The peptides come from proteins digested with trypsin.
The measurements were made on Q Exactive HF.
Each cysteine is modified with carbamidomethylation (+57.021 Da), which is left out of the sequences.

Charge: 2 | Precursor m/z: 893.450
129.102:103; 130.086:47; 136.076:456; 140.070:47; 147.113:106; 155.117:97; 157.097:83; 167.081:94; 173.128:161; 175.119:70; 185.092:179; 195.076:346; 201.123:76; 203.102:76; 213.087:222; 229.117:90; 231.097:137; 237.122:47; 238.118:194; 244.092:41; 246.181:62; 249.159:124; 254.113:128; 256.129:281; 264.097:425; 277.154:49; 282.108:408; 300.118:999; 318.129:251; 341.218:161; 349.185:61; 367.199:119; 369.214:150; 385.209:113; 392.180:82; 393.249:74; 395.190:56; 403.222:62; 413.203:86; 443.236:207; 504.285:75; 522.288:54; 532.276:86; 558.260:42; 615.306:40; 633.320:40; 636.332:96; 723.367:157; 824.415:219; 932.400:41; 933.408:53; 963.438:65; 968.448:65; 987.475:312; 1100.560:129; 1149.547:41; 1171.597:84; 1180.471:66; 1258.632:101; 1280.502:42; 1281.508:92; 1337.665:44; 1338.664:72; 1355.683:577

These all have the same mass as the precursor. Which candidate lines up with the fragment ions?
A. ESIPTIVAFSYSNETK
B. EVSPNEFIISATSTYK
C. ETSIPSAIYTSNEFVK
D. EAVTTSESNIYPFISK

The answer is ETSIPSAIYTSNEFVK, option C. The b and y ion matches total 2 for A, 3 for B, 14 for C and 1 for D.

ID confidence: 99%
Fragment annotation:
ion	m/z
y1-18	129.102
y1-17	130.086
imm. Y	136.076
y1	147.113
internal PS-28	157.097
internal PS-18	167.081
internal SI-28	173.128
internal PS	185.092
internal SI	201.123
a2	203.102
b2-18	213.087
b2	231.097
internal PSA-18	238.118
internal NE	244.092
y2	246.181
internal IY-28	249.159
internal PSA	256.129
internal IY	277.154
b3-18	300.118
b3	318.129
internal IPSA	369.214
internal SIPS	385.209
y3	393.249
b4-18	413.203
y4-18	504.285
y4	522.288
internal PSAIY	532.276
internal PSAIYT	633.320
y5	636.332
y6	723.367
y7	824.415
y8	987.475
y9	1100.560
y10	1171.597
y11	1258.632
y12-18	1337.665
y12-17	1338.664
y12	1355.683